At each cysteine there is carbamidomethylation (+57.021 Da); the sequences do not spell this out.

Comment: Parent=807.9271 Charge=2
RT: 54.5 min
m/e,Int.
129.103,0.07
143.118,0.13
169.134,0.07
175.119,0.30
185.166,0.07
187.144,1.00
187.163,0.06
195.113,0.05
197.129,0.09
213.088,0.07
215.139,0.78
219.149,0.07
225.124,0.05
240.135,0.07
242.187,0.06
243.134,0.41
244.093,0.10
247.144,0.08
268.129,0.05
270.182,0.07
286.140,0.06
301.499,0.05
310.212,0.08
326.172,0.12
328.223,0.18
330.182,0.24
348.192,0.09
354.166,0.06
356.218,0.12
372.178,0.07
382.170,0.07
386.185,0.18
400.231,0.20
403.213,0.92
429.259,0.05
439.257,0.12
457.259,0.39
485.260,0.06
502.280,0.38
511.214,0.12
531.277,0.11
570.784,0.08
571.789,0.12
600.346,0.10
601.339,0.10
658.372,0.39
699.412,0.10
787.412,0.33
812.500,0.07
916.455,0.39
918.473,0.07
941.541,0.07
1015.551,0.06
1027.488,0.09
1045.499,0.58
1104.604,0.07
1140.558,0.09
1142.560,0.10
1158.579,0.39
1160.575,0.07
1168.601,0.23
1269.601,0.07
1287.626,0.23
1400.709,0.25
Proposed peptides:
#1 TILELEEEGVVPMR (confidence 0.99)
PTMs: none
Chemical formula: C70H119N17O24S
Theoretical neutral mass: 1613.8335 Da
Precursor mass error: +3.8 ppm
Intensity explained: 67%
Neutral mass: 1613.840 Da
Residues the ladder does not order: T1-I2, G9-V10, P12-M13
Peaks accounted for: 175.119: y1 | 403.213: y3 | 502.280: y4 | 658.372: y6 | 787.412: y7 | 916.455: y8 | 1045.499: y9 | 1158.579: y10 | 1287.626: y11 | 1400.709: y12 | 215.139: b2 | 328.223: b3 | 386.185: y3-NH3 | 1027.488: y9-H2O | 570.784: y10-H2O(2+) | 197.129: b2-H2O | 310.212: b3-H2O | 439.257: b4-H2O | 187.144: a2 | 225.124: int(LE-H2O) | 243.134: int(LE) | 268.129: int(EGV-H2O) | 286.140: int(EGV) | 354.166: int(ELE-H2O) | 356.218: int(ILE) | 372.178: int(ELE) | 485.260: int(LELE)

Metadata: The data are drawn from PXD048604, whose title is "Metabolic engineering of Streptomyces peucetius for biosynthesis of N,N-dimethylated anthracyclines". Species: Streptomyces peucetius subsp. caesius. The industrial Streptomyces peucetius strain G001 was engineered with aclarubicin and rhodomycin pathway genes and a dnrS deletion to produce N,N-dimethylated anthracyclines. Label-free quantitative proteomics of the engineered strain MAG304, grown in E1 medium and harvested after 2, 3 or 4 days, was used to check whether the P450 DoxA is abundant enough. The digesting enzyme was trypsin. Recorded with HCD fragmentation (instrument: Q Exactive HF).